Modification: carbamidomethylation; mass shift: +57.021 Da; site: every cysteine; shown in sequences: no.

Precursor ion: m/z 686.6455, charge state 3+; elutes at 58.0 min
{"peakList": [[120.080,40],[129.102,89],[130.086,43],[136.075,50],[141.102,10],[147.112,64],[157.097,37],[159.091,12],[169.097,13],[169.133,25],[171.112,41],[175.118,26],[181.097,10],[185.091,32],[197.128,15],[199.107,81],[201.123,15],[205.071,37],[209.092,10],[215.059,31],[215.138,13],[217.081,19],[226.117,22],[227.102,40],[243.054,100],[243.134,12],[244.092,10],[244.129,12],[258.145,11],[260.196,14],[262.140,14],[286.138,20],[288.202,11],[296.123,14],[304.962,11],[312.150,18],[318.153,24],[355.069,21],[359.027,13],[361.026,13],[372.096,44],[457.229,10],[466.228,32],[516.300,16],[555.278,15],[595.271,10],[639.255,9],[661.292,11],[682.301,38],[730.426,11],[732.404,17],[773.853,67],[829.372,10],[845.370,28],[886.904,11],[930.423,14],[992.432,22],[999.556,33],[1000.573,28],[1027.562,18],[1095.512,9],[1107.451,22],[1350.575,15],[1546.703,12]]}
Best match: TPSPEPVDKDFYSEFGDK
Conf.: secure, 99%
PTMs: none
Formula: C93H132N20O33
Calculated mass: 2056.9266 Da
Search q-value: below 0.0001
Source protein: Nischarin (Nisch, Q80TM9)
Protein positions: 1371-1388
Stretches of unproven order: T1-P2, P4-E5, P6-V7, D8-K9, F15-G16
Matched peaks:
147.112	y1
262.140	y2
466.228	y4
595.271	y5
682.301	y6
845.370	y7
992.432	y8
1107.451	y9
1350.575	y11
1546.703	y13
773.853	y13^2
886.904	y15^2
930.423	y16^2
199.107	b2
286.138	b3
129.102	y1-H2O
130.086	y1-NH3
244.129	y2-H2O
829.372	y14-H2O^2
181.097	b2-H2O
171.112	a2
258.145	a3
157.097	PS-CO internal
169.133	PV-CO internal
185.091	PS internal
197.128	PV internal
209.092	PE-H2O internal
217.081	SE internal
227.102	PE internal
555.278	PVDKD internal
120.080	imm. F
136.075	imm. Y

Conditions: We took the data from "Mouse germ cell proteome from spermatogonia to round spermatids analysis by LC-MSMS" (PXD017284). Species of origin: Mus musculus. Experimental condition: material: male germ cells; fraction: fraction 1. Cleaved with trypsin. Instrument: Q Exactive HF; fragmentation: HCD.